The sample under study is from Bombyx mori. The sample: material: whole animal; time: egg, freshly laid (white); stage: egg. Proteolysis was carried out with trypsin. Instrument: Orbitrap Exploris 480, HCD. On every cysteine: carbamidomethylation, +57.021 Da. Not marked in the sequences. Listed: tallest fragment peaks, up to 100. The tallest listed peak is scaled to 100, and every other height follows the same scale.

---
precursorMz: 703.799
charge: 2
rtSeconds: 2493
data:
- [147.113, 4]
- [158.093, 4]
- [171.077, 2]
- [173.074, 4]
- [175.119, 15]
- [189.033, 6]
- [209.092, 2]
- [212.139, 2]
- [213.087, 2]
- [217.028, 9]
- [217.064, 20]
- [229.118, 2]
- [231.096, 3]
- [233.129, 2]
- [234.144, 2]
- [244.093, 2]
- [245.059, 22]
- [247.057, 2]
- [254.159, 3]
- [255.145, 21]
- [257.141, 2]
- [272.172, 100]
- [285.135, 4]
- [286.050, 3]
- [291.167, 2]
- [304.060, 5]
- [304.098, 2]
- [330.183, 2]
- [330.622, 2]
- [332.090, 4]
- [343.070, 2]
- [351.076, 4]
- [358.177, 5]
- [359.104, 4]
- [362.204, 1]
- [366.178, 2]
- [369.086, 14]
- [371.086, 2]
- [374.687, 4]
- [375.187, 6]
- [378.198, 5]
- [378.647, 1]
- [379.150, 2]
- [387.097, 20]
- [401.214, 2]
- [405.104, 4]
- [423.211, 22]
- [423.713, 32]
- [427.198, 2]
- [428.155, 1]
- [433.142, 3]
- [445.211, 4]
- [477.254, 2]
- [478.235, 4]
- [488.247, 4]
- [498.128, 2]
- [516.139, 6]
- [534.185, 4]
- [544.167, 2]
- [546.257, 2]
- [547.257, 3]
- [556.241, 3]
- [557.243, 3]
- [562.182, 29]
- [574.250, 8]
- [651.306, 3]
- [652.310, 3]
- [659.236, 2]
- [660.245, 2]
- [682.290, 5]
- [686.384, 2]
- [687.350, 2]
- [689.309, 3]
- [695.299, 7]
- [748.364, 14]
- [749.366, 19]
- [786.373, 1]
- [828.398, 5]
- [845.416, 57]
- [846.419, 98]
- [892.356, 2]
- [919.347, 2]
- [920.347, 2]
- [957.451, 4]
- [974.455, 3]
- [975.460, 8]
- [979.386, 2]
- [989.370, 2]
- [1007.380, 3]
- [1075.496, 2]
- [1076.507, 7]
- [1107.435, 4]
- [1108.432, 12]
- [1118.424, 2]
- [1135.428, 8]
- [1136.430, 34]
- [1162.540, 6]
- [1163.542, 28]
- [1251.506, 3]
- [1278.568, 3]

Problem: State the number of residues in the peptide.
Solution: The peptide is 12 residues long.

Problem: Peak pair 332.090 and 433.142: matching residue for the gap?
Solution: Observed difference: 101.052. Matching residue: threonine (T). Residue mass: 101.048.

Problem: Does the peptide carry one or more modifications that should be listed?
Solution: The answer is yes: oxidation on M1 and dehydration on D2.

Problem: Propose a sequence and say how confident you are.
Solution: M[+15.9949]D[-18.0106]STEPPYSEPR (fairly high)

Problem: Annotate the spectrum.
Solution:
  158.093 y1-NH3
  175.119 y1
  213.087 internal-TE-H2O
  217.064 a2
  231.096 internal-TE
  245.059 b2
  254.159 y2-H2O
  255.145 y2-NH3
  272.172 y2
  304.098 a3
  332.090 b3
  358.177 internal-PPY
  374.687 y6^2+
  401.214 y3
  423.211 y7^2+
  433.142 b4
  445.211 internal-PPYS
  488.247 y4
  534.185 a5
  544.167 b5-H2O
  562.182 b5
  574.250 internal-PPYSE
  651.306 y5
  659.236 b6
  748.364 y6
  828.398 y7-NH3
  845.416 y7
  919.347 b8
  974.455 y8
  1075.496 y9
  1107.435 a10
  1135.428 b10
  1162.540 y10

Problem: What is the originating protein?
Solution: Elongation factor 1-alpha (P29520), residues 155 to 166 (shared; other genes: 3).

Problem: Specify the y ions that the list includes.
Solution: y1, y2, y3, y4, y5, y6, y7, y8, y9 and y10.

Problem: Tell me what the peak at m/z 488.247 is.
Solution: The identity of the m/z 488.247 peak is y4: the last 4 residues (SEPR), charge 1+.

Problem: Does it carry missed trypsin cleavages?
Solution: Zero missed sites.